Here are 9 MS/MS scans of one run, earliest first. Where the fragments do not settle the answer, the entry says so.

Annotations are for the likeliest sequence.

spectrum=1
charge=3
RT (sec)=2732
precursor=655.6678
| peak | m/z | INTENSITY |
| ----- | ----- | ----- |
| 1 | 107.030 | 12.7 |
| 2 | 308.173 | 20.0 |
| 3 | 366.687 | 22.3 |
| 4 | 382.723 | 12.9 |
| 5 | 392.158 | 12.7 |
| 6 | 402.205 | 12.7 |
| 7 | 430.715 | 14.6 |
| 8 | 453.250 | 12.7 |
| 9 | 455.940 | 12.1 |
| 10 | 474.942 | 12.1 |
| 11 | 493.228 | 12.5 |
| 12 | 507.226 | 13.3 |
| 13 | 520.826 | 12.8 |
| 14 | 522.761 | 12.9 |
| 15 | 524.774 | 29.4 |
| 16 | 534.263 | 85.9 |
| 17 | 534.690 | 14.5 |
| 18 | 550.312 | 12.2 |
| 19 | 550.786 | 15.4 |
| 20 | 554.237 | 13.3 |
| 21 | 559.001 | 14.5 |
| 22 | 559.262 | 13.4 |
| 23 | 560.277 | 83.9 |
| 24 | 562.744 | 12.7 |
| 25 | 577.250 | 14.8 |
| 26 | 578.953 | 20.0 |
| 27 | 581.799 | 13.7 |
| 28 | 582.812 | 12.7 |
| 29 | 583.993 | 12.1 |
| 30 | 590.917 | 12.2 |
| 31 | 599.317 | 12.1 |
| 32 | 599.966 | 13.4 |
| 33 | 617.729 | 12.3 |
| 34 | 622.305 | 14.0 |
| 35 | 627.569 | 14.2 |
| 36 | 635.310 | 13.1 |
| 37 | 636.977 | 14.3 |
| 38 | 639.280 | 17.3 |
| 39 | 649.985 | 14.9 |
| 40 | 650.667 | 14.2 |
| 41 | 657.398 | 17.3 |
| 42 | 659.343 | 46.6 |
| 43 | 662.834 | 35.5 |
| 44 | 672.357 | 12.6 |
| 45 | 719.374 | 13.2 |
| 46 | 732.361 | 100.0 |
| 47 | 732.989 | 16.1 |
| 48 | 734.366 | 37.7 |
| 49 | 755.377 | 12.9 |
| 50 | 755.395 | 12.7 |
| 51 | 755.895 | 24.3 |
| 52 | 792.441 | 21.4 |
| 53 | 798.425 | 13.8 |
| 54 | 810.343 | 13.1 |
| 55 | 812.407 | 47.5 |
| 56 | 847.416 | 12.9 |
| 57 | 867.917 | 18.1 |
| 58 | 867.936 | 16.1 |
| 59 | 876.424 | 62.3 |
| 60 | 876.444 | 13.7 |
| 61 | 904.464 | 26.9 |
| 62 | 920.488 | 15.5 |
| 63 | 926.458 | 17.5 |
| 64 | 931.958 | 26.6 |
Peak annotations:
366.687,y(6)^2+
402.205,y(7)^2+
430.715,y(8)^2+
524.774,b(9)^2+
534.263,y(4)
581.799,b(11)^2+
635.310,y(5)
649.985,precursor-17^3+
732.361,y(6)
755.895,b(15)-18^2+
792.441,b(7)
920.488,b(8)
Best match: (+57.02)-TNVLGHLQQGGAPTPFDR
Match confidence: 15%
Alternative assignments: TNVLGH(+57.02)LQQGGAPTPFDR 15%; anything else 70%
These differ only in where the modification sits.

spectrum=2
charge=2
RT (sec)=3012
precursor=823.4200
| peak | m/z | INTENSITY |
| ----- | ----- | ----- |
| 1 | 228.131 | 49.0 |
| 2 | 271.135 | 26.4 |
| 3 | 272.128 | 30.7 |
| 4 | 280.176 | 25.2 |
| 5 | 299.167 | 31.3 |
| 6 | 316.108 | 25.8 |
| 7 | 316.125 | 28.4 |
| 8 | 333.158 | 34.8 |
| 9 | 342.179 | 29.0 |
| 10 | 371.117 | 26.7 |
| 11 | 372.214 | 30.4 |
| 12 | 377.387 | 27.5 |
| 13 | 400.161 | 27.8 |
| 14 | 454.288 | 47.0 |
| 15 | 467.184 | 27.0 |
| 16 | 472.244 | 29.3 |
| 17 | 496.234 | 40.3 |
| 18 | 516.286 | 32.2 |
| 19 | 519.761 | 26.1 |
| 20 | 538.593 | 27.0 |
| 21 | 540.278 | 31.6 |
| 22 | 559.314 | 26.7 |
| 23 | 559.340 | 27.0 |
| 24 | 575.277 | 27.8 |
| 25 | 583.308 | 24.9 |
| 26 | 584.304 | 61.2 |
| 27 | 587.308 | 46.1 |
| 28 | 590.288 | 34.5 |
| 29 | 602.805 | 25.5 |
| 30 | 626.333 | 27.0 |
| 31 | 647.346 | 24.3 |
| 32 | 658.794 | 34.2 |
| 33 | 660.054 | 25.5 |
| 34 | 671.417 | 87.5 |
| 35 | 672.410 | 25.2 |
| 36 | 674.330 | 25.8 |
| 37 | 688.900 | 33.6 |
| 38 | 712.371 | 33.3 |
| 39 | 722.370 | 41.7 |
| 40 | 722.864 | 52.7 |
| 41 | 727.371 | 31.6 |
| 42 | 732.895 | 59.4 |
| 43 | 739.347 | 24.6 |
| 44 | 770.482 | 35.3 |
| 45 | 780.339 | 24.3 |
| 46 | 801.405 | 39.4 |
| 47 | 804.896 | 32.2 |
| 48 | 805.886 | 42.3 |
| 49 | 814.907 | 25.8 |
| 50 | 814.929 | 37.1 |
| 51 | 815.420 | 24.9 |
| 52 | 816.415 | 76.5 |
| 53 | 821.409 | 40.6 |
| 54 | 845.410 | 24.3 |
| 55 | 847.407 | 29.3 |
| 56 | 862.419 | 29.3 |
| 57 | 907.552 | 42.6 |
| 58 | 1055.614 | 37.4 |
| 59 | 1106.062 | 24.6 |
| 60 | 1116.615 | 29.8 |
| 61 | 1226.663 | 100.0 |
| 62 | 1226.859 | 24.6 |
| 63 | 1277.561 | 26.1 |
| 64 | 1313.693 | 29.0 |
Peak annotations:
316.125,b(2)-17
333.158,b(2)
400.161,internal DFH
671.417,y(6)
712.371,y(13)-18^2+
727.371,b(13)-18^2+
770.482,y(7)
814.907,precursor-17^2+
907.552,y(8)
1226.663,y(11)
1313.693,y(12)
Best match: (+57.02)-FQSGDFHVINGVLR
Match confidence: 35%
Alternative assignments: anything else 65%

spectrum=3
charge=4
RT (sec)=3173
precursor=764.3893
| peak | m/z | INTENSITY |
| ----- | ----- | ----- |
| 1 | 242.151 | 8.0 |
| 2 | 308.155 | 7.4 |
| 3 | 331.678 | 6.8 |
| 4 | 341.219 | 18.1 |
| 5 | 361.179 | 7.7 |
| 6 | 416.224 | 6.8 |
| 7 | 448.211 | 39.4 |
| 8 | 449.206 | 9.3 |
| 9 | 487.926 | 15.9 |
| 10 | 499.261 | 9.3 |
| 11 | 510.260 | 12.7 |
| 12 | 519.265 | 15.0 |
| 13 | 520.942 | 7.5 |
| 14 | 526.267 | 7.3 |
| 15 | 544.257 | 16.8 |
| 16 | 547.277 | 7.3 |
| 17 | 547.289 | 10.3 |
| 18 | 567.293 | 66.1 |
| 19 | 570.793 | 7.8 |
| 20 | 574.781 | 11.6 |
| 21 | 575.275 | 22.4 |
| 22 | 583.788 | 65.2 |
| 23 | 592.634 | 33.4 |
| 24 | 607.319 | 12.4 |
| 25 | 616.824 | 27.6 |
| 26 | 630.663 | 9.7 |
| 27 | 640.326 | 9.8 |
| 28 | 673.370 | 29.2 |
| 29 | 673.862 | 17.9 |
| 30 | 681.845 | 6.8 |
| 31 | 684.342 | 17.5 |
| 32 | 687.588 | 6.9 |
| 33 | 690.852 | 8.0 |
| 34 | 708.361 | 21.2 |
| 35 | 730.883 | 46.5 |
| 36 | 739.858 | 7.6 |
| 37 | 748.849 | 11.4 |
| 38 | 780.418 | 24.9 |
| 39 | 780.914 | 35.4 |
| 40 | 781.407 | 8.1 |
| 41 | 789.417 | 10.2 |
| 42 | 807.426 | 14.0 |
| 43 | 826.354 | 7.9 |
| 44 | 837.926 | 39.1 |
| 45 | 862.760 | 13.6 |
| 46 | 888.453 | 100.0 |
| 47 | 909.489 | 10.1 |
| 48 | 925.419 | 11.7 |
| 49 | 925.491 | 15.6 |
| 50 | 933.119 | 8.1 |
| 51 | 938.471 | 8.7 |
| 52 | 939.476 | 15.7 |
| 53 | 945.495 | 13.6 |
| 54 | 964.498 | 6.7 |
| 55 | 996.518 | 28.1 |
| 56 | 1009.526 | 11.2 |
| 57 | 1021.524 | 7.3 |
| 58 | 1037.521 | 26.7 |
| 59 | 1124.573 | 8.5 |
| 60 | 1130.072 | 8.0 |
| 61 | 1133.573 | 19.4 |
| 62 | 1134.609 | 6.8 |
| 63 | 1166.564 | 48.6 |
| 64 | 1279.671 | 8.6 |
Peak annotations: nothing assigned
Best match: no peptide assigned

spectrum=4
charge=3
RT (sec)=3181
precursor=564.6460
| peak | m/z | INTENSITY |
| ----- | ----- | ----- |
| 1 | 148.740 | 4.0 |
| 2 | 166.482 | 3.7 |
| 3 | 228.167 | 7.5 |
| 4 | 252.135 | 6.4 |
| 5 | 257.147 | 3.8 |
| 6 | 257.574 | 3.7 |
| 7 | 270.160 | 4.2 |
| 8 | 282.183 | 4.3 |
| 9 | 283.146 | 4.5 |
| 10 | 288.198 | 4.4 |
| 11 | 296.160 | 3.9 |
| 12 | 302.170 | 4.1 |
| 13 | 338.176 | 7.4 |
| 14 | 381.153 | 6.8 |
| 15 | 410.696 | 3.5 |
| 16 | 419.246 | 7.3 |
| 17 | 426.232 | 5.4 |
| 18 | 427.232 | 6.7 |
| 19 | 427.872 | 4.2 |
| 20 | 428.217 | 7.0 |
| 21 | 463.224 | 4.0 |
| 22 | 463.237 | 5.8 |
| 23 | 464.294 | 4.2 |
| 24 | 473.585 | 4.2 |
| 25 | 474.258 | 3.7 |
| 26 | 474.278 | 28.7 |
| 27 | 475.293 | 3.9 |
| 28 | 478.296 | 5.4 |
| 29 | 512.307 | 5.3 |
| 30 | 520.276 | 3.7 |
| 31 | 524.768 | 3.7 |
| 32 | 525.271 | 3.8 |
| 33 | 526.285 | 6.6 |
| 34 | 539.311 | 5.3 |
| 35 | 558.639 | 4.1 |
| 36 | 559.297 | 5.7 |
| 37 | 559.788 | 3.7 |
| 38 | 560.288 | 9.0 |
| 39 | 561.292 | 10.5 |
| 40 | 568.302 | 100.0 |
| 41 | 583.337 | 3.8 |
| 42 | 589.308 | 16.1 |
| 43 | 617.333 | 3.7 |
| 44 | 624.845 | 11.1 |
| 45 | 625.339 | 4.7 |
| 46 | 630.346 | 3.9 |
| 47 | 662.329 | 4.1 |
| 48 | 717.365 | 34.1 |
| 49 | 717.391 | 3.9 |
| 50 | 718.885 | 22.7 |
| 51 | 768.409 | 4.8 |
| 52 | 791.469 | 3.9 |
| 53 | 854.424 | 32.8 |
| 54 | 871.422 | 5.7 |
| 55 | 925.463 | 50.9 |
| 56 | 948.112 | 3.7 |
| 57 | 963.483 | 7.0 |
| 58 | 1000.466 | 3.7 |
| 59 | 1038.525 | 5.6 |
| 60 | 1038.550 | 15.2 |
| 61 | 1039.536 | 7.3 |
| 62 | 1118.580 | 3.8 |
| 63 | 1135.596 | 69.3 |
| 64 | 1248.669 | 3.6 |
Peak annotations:
427.232,b(4)
520.276,y(7)^2+
558.639,precursor-18^3+
568.302,y(8)-17^2+
589.308,y(4)
624.845,y(9)-17^2+
717.365,y(5)
854.424,y(6)
1039.536,y(7)
1135.596,y(8)-17
Best match: QQAVLLK(+57.02)HQERER
Match confidence: 25%
Alternative assignments: anything else 75%

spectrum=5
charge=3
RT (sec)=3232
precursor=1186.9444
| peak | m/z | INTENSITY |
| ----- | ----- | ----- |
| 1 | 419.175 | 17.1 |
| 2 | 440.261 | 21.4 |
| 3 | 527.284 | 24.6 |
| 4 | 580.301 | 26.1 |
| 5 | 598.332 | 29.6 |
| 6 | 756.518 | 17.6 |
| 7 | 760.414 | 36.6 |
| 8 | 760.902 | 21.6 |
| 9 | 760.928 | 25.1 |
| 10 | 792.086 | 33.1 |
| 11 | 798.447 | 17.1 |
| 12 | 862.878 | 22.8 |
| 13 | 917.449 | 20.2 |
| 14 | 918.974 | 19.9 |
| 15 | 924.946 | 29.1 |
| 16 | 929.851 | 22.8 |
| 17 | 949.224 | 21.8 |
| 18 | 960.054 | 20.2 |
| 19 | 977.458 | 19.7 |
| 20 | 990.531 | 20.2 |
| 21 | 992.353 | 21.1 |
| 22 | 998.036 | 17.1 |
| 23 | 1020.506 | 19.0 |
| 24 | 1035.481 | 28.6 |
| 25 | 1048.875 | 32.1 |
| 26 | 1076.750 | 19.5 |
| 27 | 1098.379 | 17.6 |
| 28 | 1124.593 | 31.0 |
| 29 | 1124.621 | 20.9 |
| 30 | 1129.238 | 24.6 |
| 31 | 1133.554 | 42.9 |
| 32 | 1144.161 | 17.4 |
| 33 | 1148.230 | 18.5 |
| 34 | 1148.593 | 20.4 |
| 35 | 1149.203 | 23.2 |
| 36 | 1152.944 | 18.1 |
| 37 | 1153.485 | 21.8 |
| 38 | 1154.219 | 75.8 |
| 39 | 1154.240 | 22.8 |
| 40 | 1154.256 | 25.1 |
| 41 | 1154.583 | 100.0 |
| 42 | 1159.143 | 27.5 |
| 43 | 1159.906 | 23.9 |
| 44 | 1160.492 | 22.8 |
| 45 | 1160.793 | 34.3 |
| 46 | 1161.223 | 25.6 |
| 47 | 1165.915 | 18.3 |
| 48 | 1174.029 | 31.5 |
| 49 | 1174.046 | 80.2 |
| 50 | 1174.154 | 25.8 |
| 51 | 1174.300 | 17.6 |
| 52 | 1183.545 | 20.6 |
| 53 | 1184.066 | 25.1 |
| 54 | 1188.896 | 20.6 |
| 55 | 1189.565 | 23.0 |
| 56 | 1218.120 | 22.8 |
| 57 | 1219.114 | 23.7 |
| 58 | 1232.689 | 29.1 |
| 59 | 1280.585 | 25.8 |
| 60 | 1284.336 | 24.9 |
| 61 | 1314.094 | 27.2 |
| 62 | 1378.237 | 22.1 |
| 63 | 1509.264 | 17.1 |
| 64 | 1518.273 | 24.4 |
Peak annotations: nothing assigned
Best match: unknown

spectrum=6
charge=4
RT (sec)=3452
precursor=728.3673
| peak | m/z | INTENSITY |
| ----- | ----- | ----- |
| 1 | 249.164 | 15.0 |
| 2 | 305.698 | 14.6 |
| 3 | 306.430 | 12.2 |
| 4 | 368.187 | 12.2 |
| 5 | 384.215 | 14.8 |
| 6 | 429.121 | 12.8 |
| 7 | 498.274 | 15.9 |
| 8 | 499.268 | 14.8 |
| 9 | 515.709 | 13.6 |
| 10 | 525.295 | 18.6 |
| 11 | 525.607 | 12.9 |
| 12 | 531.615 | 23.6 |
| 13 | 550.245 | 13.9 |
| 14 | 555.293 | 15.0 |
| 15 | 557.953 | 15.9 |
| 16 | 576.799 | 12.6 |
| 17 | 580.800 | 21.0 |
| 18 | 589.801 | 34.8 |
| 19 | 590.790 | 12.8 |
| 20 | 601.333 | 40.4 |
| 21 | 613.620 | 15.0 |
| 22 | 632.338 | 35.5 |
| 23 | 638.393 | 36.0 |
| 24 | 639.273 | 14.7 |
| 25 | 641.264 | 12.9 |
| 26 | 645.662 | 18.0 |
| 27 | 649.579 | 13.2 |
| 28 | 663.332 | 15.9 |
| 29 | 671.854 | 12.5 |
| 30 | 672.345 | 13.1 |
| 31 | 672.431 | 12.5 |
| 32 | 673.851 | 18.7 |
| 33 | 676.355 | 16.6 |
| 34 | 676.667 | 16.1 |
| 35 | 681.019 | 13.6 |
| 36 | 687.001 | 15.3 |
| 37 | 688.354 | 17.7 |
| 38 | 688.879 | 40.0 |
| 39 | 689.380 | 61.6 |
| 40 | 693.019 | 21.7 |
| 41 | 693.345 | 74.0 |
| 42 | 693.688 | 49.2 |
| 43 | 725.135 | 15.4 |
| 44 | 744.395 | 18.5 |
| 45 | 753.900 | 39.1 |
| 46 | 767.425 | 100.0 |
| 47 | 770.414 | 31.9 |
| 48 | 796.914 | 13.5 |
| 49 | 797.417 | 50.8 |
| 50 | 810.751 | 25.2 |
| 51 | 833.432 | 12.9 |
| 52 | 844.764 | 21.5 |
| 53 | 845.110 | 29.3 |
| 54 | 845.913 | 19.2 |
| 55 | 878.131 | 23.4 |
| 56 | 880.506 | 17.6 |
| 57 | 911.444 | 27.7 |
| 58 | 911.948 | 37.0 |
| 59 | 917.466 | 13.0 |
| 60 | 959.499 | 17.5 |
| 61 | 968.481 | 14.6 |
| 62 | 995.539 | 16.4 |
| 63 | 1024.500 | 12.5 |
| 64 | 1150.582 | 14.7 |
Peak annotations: nothing assigned
Best match: no reliable match

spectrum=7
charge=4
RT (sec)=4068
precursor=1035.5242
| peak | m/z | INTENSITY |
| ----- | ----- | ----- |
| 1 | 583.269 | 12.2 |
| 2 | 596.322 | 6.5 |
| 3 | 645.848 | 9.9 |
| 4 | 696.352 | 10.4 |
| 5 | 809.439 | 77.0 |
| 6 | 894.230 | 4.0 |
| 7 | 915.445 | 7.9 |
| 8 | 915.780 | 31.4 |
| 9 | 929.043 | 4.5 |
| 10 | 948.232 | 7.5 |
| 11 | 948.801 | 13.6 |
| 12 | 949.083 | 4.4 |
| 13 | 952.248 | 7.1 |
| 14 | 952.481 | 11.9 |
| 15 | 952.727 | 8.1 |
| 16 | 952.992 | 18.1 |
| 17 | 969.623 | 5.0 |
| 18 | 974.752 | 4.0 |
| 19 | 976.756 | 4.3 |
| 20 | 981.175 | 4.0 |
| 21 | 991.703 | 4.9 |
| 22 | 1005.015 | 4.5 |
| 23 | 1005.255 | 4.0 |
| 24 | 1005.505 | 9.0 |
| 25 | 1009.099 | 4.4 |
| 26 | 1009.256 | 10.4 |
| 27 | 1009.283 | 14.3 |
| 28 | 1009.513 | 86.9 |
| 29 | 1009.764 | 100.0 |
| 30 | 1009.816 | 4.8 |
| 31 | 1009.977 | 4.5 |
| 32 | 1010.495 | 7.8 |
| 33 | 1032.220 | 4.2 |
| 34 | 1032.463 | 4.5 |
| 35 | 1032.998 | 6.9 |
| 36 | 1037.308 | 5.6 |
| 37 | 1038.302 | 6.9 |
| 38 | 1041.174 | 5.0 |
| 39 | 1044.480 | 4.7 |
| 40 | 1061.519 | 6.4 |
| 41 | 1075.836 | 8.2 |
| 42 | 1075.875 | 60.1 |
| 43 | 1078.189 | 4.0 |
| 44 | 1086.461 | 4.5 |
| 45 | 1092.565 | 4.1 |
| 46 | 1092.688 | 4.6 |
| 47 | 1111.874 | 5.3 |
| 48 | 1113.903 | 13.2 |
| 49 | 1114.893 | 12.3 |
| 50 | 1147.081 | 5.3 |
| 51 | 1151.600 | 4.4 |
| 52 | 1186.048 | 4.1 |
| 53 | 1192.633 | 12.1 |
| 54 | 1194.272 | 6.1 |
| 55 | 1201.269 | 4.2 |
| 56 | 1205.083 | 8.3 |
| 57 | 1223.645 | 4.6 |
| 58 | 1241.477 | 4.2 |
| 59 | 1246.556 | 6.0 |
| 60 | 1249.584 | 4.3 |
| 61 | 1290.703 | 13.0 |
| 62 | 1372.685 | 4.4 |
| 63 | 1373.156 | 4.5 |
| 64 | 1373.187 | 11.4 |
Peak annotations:
583.269,b(5)
696.352,b(6)
809.439,b(7)
1092.565,b(9)
1290.703,b(11)
Best match: LDPQELLPWVVPNNQGIAQEEALHLIDEM(+57.02)DLNGDKK
Match confidence: 15%
Alternative assignments: LDPQELLPWVVPNNQGIAQEEALH(+57.02)LIDEMDLNGDKK 10%; anything else 75%
These differ only in where the modification sits.

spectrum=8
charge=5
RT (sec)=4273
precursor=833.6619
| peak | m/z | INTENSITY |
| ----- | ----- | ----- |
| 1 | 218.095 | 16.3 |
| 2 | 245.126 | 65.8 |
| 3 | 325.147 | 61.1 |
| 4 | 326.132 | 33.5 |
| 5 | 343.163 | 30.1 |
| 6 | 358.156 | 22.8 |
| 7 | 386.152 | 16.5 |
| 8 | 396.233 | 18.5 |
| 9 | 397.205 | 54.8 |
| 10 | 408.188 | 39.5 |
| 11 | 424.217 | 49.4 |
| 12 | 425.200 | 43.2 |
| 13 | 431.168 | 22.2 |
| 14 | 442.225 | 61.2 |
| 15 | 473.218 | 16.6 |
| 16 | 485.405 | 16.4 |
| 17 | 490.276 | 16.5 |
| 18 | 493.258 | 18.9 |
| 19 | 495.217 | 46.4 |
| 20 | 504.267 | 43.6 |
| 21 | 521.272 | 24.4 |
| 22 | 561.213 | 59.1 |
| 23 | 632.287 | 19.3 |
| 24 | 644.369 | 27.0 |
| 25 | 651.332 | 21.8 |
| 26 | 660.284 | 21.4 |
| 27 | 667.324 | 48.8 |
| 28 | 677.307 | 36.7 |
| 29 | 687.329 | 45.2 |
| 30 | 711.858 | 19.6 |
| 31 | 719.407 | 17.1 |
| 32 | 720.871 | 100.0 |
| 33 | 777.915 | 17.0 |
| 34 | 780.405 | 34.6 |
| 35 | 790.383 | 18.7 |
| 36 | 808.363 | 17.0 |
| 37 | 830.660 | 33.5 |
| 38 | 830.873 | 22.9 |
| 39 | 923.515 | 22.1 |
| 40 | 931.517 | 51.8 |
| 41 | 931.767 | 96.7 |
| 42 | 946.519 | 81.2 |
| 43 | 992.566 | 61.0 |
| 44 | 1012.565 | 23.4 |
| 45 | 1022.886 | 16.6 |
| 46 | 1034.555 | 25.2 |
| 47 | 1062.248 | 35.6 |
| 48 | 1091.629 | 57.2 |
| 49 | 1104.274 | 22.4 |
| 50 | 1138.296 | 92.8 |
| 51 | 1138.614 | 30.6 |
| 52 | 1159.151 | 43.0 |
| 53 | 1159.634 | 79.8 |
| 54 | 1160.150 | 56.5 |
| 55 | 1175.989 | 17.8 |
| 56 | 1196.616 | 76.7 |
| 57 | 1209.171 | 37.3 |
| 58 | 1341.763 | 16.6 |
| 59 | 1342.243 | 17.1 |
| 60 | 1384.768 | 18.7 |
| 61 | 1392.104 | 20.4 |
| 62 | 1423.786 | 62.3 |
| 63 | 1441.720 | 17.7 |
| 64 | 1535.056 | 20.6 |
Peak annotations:
325.147,b(3)-18
326.132,b(3)-17
343.163,b(3)
424.217,b(4)-18
425.200,b(4)-17
442.225,b(4)
473.218,y(9)^2+
493.258,y(5)
521.272,b(5)-18
808.363,y(8)
1012.565,y(29)^3+
1104.274,y(32)^3+
1159.151,y(22)^2+
Best match: QVDVPTLTGAFGILAAH(+57.02)VPTLQVLRPGLVVVHAEDGTTSK
Match confidence: 30%
Alternative assignments: anything else 70%

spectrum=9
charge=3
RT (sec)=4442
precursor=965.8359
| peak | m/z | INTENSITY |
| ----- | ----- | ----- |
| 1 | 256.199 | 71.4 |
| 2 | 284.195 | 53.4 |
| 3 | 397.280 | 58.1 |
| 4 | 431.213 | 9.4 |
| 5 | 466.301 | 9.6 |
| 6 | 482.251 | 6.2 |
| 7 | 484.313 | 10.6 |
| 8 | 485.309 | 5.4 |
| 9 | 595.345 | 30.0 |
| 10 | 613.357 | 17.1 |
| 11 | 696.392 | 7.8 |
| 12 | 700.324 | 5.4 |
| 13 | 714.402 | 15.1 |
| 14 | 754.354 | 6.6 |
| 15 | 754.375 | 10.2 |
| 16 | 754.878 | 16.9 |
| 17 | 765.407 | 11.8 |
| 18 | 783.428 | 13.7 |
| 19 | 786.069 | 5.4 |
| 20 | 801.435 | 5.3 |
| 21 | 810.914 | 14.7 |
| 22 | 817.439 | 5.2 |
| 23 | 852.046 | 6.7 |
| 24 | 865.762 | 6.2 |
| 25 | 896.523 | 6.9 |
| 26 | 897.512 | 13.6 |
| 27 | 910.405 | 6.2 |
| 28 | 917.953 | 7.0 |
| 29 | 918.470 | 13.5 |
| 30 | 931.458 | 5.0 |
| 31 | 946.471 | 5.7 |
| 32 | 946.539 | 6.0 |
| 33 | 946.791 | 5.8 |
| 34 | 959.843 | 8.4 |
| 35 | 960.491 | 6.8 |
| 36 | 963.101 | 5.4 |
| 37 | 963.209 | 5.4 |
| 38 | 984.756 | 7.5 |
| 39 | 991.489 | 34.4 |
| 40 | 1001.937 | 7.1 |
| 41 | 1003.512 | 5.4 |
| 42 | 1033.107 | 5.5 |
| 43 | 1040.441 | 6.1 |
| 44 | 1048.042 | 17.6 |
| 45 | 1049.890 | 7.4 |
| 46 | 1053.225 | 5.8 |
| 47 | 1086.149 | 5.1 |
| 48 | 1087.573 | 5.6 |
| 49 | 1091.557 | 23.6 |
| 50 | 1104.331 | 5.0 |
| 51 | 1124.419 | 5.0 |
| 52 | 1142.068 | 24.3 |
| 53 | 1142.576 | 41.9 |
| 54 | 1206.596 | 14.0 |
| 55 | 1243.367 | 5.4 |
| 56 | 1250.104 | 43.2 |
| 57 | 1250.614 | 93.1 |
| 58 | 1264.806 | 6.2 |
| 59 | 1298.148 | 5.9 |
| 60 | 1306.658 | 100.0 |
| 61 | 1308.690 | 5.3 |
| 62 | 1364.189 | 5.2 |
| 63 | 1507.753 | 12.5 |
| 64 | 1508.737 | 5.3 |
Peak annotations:
256.199,a(2)
284.195,b(2)
397.280,b(3)
431.213,internal LSET
466.301,b(4)-18
484.313,b(4)
595.345,b(5)-18
613.357,b(5)
696.392,b(6)-18
714.402,b(6)
754.375,y(12)^2+
754.878,y(12)^2+ iso1
783.428,b(7)-18
801.435,b(7)
810.914,y(13)^2+
896.523,b(8)-18
917.953,y(15)^2+
959.843,precursor-18^3+
991.489,y(16)^2+
1048.042,y(17)^2+
1091.557,y(18)^2+
1142.068,y(19)^2+
1142.576,y(19)^2+ iso1
1206.596,y(20)^2+
1250.104,y(21)^2+
1250.614,y(21)^2+ iso1
1298.148,y(22)-17^2+
1306.658,y(22)^2+
1507.753,y(12)
Best match: (+57.02)-LILSETSIFDVLPNFFYHSNQVVR
Match confidence: 40%
Alternative assignments: anything else 60%

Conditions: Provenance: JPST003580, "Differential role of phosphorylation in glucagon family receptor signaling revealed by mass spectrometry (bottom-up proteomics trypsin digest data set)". Sample organism: Homo sapiens. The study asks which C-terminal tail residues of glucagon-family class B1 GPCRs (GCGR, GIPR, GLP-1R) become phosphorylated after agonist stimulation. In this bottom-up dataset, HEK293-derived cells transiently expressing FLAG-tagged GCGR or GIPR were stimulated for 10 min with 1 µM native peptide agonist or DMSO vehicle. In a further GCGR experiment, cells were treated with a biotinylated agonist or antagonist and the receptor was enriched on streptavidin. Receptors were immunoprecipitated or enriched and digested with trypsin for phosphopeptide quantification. enzyme=trypsin.